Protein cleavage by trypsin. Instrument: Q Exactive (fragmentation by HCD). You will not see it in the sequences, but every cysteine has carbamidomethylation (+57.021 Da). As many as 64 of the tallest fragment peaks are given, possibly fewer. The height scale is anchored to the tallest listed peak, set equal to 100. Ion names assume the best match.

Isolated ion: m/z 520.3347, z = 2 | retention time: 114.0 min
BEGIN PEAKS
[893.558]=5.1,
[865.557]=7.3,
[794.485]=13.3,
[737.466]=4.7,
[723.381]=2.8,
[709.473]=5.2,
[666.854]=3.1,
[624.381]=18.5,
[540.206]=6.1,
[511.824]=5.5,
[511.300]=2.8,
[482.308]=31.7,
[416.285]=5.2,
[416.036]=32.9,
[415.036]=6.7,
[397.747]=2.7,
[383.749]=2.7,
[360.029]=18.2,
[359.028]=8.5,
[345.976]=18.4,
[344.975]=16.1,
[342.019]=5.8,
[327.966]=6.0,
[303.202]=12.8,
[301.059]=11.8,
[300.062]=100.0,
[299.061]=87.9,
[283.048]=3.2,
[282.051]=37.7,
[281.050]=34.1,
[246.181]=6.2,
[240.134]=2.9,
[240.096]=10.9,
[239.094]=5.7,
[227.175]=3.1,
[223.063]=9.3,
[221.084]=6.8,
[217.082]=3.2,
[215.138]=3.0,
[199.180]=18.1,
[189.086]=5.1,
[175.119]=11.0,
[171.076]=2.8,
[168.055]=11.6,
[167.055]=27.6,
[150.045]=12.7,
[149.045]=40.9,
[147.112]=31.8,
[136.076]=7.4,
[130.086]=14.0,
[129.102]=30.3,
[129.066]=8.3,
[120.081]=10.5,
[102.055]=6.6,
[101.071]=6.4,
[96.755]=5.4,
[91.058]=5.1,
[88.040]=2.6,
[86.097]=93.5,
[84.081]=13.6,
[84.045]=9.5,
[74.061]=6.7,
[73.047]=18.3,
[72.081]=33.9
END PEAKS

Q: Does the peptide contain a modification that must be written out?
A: No, none.

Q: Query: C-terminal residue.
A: Lysine, K.

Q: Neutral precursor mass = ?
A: It comes to 1038.655 Da, via (m/z − 1.00728) × 2.

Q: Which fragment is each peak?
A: {"147.11": "y1", "246.18": "y2", "303.20": "y3", "416.29": "y4", "511.30": "b5", "624.38": "b6", "737.47": "b7", "794.49": "b8", "397.75": "b8^2+", "893.56": "b9", "129.10": "y1-18", "130.09": "y1-17", "865.56": "y9-18", "709.47": "a7", "511.82": "prec-17^2+", "72.08": "imm V", "84.08": "imm K-17", "86.10": "imm L/I"}

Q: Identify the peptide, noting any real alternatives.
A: RGSPLLIGVK
Conf.: 99%

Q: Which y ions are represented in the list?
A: y1, y2, y3 and y4.

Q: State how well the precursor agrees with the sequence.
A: The computed m/z is 520.3348; the error is therefore -0.1 ppm.